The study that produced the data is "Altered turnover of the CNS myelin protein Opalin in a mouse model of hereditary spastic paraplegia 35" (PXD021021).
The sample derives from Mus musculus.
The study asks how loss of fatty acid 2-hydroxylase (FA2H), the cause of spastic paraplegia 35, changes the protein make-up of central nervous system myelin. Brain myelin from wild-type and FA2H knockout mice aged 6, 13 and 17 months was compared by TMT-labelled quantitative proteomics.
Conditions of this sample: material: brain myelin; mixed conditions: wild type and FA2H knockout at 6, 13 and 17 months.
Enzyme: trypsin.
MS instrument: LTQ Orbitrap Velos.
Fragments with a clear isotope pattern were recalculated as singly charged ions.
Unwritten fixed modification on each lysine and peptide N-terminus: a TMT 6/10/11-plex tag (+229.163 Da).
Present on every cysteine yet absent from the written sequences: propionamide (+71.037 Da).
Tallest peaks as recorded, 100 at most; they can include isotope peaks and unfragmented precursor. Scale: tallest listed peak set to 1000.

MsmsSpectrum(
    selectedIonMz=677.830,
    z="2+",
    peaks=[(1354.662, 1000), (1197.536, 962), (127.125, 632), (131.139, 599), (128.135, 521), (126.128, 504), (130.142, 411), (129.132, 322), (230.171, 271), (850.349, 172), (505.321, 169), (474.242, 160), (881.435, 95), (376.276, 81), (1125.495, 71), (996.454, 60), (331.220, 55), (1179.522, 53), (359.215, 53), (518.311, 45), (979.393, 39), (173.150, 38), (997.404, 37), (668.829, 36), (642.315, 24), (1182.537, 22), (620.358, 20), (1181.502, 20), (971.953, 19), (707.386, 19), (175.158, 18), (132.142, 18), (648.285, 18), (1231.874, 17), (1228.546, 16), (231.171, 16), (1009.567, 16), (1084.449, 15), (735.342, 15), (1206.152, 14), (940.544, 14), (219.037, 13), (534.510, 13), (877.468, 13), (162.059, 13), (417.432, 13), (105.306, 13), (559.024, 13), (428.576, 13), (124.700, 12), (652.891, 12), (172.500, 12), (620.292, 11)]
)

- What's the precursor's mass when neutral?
  In daltons, 1353.645, from (m/z − 1.00728) × 2.

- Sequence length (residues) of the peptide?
  Residue count: 7.

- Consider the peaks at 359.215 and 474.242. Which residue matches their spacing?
  The residue matching the gap of 115.027 is aspartate (D), residue mass 115.027.

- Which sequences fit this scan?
  1) EDCSDEK, 98%

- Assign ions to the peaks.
  1354.662,parent
127.125,tag reporter
131.139,tag reporter
128.135,tag reporter
126.128,tag reporter
130.142,tag reporter
129.132,tag reporter
230.171,tag ion
850.349,b5
505.321,y2
474.242,b2
881.435,y5
376.276,y1
996.454,y6
331.220,a1
359.215,b1
979.393,b6
668.829,parent-H2O++
707.386,y4
132.142,tag reporter isotope
648.285,b3
620.292,a3

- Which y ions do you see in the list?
  y1, y2, y4, y5 and y6.